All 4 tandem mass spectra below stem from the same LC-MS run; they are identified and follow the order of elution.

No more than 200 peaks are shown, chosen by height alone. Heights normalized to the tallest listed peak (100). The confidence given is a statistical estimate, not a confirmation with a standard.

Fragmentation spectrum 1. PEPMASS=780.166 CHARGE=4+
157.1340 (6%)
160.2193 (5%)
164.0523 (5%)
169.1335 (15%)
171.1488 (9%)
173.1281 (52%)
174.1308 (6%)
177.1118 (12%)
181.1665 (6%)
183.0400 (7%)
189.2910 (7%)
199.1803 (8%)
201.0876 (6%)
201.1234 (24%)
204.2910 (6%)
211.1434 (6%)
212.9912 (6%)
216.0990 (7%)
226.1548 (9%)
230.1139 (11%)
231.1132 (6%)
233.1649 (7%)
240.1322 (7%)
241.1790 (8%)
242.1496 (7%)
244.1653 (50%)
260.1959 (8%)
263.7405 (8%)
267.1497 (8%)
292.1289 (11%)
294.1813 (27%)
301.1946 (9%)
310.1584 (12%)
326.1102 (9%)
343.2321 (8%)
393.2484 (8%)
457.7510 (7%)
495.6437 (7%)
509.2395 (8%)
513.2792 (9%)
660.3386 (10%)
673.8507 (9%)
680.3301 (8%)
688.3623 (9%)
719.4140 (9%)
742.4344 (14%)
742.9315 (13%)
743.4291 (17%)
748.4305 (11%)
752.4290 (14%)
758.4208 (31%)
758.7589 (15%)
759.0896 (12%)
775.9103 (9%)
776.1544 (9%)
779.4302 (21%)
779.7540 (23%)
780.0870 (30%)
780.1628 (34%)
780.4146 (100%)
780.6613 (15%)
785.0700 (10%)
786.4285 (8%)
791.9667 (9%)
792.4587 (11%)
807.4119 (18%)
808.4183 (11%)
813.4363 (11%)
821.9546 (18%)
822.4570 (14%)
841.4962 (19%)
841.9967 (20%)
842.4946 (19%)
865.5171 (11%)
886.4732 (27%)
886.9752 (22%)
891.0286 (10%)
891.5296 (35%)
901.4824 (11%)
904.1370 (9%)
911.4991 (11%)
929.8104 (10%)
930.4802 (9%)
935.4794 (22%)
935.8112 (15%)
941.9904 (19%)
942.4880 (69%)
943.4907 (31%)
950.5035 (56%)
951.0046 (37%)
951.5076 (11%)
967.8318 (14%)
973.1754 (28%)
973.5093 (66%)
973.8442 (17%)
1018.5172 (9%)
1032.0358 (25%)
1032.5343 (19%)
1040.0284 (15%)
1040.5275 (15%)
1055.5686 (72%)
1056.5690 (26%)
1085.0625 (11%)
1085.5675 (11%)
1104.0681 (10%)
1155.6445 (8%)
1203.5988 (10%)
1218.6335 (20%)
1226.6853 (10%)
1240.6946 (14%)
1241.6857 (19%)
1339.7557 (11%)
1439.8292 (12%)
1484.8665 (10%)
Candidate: SLIERVDELYQEAVRYNKYQQVVFK - 0.99
Fragment annotation:
a2 173.13
a2 isotope 174.13
int(EA) 201.09
b2 201.12
int(YQ) 292.13
y2 294.18
y3 393.25
b11++ 673.85
y16+++ 688.36
y6 748.43
prec-NH3++++ 775.91
prec-NH3++++ isotope 776.15
prec++++ 780.16
prec++++ isotope 780.41
prec++++ 2nd isotope 780.66
y12++ 786.43
y19+++ 807.41
b7 813.44
y13++ 821.95
y13++ isotope 822.46
y14++ 886.47
y14++ isotope 886.98
b15++ 901.48
y7 911.50
y22+++ 935.48
y22+++ isotope 935.81
y15-NH3++ 941.99
b8 942.49
b8 isotope 943.49
y15++ 950.50
y15++ isotope 951.00
y15++ 2nd isotope 951.51
y23+++ 973.18
y23+++ isotope 973.51
y23+++ 2nd isotope 973.84
y16++ 1032.04
y16++ isotope 1032.53
b17++ 1040.03
b17++ isotope 1040.53
b9 1055.57
b9 isotope 1056.57
b18++ 1104.07
b10 1218.63

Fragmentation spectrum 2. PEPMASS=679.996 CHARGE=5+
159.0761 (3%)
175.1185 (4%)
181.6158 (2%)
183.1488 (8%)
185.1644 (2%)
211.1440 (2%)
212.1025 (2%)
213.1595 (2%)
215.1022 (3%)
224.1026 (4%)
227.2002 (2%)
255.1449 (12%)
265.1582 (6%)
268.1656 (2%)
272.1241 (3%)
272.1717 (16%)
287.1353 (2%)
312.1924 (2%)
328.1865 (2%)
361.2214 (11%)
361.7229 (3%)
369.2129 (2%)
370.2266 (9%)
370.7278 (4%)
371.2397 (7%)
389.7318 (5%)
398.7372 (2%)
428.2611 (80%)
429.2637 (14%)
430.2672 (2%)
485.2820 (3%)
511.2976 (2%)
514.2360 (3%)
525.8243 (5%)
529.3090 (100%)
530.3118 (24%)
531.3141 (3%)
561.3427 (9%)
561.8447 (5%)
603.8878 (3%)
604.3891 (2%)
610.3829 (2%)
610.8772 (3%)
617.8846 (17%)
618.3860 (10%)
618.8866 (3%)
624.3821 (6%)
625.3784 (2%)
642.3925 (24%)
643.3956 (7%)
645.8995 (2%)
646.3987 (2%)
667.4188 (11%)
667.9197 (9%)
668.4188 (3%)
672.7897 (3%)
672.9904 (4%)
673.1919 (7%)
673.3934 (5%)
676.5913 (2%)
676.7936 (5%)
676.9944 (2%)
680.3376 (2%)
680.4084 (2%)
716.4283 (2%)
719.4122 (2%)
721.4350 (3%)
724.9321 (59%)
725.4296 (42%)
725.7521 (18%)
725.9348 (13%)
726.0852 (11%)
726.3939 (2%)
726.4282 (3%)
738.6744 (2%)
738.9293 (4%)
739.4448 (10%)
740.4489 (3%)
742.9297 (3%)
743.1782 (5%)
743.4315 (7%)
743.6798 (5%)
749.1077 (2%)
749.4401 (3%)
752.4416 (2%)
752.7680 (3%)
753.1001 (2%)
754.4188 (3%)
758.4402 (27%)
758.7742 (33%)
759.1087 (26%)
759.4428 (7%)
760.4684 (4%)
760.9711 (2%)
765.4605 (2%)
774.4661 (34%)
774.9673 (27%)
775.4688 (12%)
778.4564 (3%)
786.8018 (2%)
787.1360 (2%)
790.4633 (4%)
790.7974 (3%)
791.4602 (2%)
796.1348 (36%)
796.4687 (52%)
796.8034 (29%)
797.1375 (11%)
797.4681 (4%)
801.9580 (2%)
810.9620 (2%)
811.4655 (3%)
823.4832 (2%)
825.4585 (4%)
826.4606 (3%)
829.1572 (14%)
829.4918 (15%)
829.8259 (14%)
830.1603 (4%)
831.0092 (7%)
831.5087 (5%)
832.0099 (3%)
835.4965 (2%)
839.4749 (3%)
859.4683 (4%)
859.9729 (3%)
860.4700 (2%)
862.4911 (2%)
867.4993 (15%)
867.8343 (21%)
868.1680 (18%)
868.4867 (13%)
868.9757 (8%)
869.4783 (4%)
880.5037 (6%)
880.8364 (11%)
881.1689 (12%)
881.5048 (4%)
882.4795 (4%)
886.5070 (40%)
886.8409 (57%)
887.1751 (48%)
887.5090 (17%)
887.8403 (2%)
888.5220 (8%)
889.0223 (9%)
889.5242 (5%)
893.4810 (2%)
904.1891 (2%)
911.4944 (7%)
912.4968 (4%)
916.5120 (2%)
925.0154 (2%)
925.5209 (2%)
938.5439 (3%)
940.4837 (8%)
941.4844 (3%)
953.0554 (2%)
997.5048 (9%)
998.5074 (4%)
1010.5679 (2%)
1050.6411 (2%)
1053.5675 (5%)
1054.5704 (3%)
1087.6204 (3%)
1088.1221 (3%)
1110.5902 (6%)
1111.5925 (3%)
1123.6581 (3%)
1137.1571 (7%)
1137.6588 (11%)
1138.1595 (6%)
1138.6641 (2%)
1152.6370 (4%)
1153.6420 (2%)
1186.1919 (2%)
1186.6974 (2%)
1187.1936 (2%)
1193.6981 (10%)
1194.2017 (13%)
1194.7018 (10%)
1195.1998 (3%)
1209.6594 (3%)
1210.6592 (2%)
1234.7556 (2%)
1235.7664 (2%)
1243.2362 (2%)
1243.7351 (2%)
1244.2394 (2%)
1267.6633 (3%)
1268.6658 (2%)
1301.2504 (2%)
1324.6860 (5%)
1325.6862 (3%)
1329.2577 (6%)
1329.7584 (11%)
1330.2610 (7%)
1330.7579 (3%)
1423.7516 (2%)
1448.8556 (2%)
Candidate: ASAGPLKGRLVAIVDVIDQNRVLVDGPLTGVPR - 0.99
Fragment annotation:
b2 159.08
y1 175.12
int(PL-CO) 183.15
int(LV-CO) 185.16
int(PL) 211.14
b3-H2O 212.10
int(LV) 213.16
int(VD) 215.10
y2-NH3 255.14
y5++ 265.16
int(GPL) 268.17
int(VDG) 272.12
y2 272.17
b4 287.14
int(PLT) 312.19
int(IVD) 328.19
y7-H2O++ 361.22
y7-H2O++ isotope 361.72
int(GPLT) 369.21
y7++ 370.23
y7++ isotope 370.73
y3 371.24
y8-H2O++ 389.73
y8++ 398.74
y4 428.26
y4 isotope 429.26
y4 2nd isotope 430.27
y5-H2O 511.30
int(DQNR) 514.24
b11++ 525.82
y5 529.31
y5 isotope 530.31
y5 2nd isotope 531.31
b12++ 561.34
b12++ isotope 561.84
b13++ 617.88
b13++ isotope 618.39
b13++ 2nd isotope 618.89
y6-H2O 624.38
y6 642.39
y6 isotope 643.40
b14++ 667.42
b14++ isotope 667.92
b14++ 2nd isotope 668.42
prec-NH3^5 676.59
prec-NH3^5 isotope 676.79
prec-NH3^5 2nd isotope 676.99
y7-H2O 721.44
b15++ 724.93
b15++ isotope 725.43
b15++ 2nd isotope 725.93
y7 739.44
y7 isotope 740.45
b22+++ 758.44
b22+++ isotope 758.77
b22+++ 2nd isotope 759.11
b22+++ 3rd isotope 759.44
b16-H2O++ 765.46
b16++ 774.47
b16++ isotope 774.97
b16++ 2nd isotope 775.47
y8-H2O 778.46
b23+++ 796.13
b23+++ isotope 796.47
b23+++ 2nd isotope 796.80
b23+++ 3rd isotope 797.14
y15-H2O++ 801.96
y15++ 810.96
y15++ isotope 811.47
b24+++ 829.16
b24+++ isotope 829.49
b24+++ 2nd isotope 829.83
b24+++ 3rd isotope 830.16
b17++ 831.01
b17++ isotope 831.51
b17++ 2nd isotope 832.01
y16-H2O++ 859.47
y16-H2O++ isotope 859.97
y16-H2O++ 2nd isotope 860.47
b25+++ 867.50
b25+++ isotope 867.83
b25+++ 2nd isotope 868.17
b26+++ 886.51
b26+++ isotope 886.84
b26+++ 2nd isotope 887.18
b26+++ 3rd isotope 887.51
y9-H2O 893.48
y9 911.49
y9 isotope 912.50
y17-NH3++ 916.51
y17++ 925.02
y17++ isotope 925.52
y10 1010.57
b11 1050.64
b21++ 1087.62
b21++ isotope 1088.12
b22++ 1137.16
b22++ isotope 1137.66
b22++ 2nd isotope 1138.16
b22++ 3rd isotope 1138.66
b23++ 1193.70
b23++ isotope 1194.20
b23++ 2nd isotope 1194.70
b23++ 3rd isotope 1195.20
b13 1234.76
b13 isotope 1235.77
b24++ 1243.24
b24++ isotope 1243.74
b24++ 2nd isotope 1244.24
b26++ 1329.26
b26++ isotope 1329.76
b26++ 2nd isotope 1330.26
b26++ 3rd isotope 1330.76
b15 1448.86

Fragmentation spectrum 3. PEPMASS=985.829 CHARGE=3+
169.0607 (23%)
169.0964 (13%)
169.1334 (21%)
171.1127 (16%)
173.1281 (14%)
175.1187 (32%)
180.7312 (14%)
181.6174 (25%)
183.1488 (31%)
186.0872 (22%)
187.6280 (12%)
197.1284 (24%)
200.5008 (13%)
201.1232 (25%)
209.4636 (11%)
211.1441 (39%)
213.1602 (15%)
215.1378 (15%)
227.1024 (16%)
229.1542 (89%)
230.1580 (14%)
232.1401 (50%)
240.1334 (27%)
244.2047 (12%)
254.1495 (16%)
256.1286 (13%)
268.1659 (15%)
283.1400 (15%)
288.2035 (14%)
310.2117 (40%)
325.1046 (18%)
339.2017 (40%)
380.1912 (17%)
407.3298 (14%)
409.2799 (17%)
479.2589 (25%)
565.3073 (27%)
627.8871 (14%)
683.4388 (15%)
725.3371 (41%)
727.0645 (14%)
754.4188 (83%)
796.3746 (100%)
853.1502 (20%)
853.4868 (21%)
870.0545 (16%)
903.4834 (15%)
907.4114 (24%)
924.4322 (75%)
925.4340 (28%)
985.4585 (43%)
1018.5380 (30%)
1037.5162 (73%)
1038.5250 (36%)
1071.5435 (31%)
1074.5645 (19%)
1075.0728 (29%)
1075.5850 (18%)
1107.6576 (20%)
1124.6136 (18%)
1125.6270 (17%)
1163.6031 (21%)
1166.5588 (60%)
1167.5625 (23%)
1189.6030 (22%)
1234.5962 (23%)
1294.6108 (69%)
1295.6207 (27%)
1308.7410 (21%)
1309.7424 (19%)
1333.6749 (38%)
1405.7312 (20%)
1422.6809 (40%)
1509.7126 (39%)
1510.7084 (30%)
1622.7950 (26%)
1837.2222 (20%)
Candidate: LSVDWVTGNVYVLSGAQEIQAC[+57.0215]SFVGR - 0.99
Fragment annotation:
a2 173.13
y1 175.12
b2 201.12
int(VL) 213.16
y2 232.14
y5 565.31
y6 725.34
y7 796.37
y8-NH3 907.41
y8 924.43
y8 isotope 925.43
y9 1037.52
y9 isotope 1038.53
b10 1071.54
y10 1166.56
y10 isotope 1167.56
b11 1234.60
y11 1294.61
y11 isotope 1295.62
b12 1333.67
y13 1422.68
y14 1509.71
y14 isotope 1510.71
y15 1622.80

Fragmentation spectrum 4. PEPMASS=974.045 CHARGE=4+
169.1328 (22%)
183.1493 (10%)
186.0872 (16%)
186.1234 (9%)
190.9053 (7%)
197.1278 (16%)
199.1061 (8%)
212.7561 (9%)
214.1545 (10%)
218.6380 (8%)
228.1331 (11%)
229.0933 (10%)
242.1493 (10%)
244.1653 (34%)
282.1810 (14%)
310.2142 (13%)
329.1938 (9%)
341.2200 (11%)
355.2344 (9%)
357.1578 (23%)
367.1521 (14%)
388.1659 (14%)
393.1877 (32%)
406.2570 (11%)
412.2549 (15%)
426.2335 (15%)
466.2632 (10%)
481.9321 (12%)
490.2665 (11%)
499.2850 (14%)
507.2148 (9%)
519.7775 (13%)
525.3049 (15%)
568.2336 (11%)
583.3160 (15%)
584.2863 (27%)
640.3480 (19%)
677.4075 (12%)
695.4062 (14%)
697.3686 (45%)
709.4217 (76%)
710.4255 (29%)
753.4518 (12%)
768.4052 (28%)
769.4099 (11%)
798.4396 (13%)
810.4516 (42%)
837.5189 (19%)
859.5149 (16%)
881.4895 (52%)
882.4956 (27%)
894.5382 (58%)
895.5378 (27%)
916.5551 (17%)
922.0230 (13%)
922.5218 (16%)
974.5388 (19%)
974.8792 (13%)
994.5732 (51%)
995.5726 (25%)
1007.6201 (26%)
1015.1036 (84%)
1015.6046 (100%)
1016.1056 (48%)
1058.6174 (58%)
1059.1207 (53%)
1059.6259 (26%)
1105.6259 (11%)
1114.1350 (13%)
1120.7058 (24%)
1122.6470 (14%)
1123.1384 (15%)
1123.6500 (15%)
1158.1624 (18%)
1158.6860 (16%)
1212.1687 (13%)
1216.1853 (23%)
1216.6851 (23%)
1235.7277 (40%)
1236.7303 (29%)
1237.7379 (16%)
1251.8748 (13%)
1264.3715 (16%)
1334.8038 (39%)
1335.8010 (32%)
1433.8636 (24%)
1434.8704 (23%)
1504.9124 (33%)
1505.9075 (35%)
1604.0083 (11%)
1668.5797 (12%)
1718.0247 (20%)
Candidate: IAPVC[+57.0215]VQLIGNGQLDAQSPTLNVAVVDLLGKPLSPAPK - 0.99
Fragment annotation:
int(PV-CO) 169.13
int(GQ) 186.09
int(GK) 186.12
int(PV) 197.13
int(PT) 199.11
int(QL-CO) 214.15
int(VQ) 228.13
int(GNG) 229.09
int(QL) 242.15
y2 244.17
b3 282.18
int(VQL) 341.22
int(QLI) 355.23
int(PVC[+57.0215]) 357.16
int(C[+57.0215]VQ) 388.17
y4 412.25
int(PTLN) 426.23
int(PLSPA) 466.26
y5 499.29
int(PTLNV) 525.30
int(PVC[+57.0215]VQ) 584.29
b6 640.35
int(PVC[+57.0215]VQL) 697.37
y7 709.42
y7 isotope 710.43
b7 768.41
b7 isotope 769.41
y8 837.52
y17++ 859.51
b8 881.49
b8 isotope 882.50
y9 894.54
y9 isotope 895.54
b9 994.57
b9 isotope 995.57
y10 1007.62
y20++ 1015.10
y20++ isotope 1015.60
y20++ 2nd isotope 1016.11
y21++ 1058.62
y21++ isotope 1059.12
y21++ 2nd isotope 1059.63
y22-NH3++ 1114.14
y11 1120.71
y22++ 1122.65
y23++ 1158.16
y12 1235.73
y12 isotope 1236.73
y12 2nd isotope 1237.74
y13 1334.80
y13 isotope 1335.80
y14 1433.86
y14 isotope 1434.87
y15 1504.91
y15 isotope 1505.91
y17 1718.02

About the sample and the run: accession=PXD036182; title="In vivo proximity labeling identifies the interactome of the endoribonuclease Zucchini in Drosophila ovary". Material from Drosophila melanogaster was analysed. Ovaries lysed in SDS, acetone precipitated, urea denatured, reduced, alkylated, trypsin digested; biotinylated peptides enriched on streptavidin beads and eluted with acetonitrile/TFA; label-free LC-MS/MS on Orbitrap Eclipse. Proteins were proteolysed with trypsin. The spectra come from Orbitrap Eclipse, and fragmentation was by HCD.